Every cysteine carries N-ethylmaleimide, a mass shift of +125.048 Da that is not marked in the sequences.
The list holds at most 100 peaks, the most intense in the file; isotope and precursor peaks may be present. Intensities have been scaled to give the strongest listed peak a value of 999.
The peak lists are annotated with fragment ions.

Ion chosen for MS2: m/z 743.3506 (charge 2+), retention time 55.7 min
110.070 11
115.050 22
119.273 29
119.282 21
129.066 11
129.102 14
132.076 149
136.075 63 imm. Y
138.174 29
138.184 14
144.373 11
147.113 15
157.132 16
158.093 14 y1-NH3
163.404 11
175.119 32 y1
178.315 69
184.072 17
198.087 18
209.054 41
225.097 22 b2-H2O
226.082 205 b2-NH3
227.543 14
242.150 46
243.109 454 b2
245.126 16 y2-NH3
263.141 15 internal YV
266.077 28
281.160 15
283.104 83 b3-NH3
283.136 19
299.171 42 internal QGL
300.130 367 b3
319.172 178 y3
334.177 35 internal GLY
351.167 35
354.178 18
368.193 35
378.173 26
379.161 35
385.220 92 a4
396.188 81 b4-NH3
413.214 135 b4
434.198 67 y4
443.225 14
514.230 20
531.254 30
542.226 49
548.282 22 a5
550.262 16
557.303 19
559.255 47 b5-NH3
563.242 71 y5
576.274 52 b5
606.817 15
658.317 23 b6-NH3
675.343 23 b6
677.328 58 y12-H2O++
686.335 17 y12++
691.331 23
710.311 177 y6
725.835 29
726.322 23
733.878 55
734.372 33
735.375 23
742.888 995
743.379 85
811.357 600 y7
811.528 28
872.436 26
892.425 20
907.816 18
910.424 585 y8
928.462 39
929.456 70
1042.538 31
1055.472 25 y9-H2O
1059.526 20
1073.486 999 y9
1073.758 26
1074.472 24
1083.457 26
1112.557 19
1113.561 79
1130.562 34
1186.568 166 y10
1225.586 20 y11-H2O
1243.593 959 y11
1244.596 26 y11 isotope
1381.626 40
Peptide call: NQGLYVTFEDGSR
Match confidence: confident, 99%
Modified residues: none | Error: -2.0 ppm | Share of listed intensity explained: 68% | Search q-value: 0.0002 | Measured neutral mass: 1484.687 Da

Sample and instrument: Organisms in this study: Yarrowia lipolytica and Rhodotorula toruloides. Digestion of the proteins employed trypsin. How were the ions fragmented? By HCD.